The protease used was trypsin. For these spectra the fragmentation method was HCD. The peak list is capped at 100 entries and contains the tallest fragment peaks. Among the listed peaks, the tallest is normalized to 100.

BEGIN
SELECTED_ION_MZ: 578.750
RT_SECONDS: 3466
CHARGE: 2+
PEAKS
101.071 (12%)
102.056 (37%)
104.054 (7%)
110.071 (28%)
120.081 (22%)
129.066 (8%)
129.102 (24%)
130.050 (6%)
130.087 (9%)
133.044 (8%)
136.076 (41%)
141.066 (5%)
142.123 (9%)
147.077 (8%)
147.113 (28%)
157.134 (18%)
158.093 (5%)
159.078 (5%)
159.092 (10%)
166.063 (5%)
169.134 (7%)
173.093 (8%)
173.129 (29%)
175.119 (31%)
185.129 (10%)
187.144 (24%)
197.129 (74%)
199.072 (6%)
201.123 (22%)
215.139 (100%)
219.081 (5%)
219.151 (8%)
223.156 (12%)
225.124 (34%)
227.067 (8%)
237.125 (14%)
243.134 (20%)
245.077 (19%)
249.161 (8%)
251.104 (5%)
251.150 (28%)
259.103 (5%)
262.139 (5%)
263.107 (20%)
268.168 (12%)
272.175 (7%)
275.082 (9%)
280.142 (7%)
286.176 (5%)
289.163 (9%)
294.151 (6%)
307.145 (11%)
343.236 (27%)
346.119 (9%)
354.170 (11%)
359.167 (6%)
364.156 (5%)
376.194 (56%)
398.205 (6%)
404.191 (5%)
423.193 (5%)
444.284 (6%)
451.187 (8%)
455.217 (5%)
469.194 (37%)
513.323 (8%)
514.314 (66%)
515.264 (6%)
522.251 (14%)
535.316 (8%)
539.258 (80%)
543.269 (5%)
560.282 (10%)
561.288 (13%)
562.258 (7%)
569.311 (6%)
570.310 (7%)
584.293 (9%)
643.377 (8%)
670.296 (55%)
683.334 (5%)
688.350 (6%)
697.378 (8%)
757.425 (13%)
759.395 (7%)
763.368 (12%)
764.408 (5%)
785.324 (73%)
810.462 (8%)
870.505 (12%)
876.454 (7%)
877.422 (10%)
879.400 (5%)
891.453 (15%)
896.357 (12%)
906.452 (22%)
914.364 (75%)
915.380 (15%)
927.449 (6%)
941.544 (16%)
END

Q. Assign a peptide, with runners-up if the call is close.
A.
- ELEDMYSNR (0.99)

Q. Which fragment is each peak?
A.
ion	m/z
y1	175.119
y2	289.163
y3	376.194
y4	539.258
y5	670.296
y6	785.324
y7	914.364
b2	243.134
y1-NH3	158.093
y3-NH3	359.167
y7-H2O	896.357
b2-H2O	225.124
b3-H2O	354.170
b4-H2O	469.194
a1	102.056
a2	215.139
internal ED-H2O	227.067
internal ED	245.077
internal YS	251.104
immonium M	104.054
immonium Y	136.076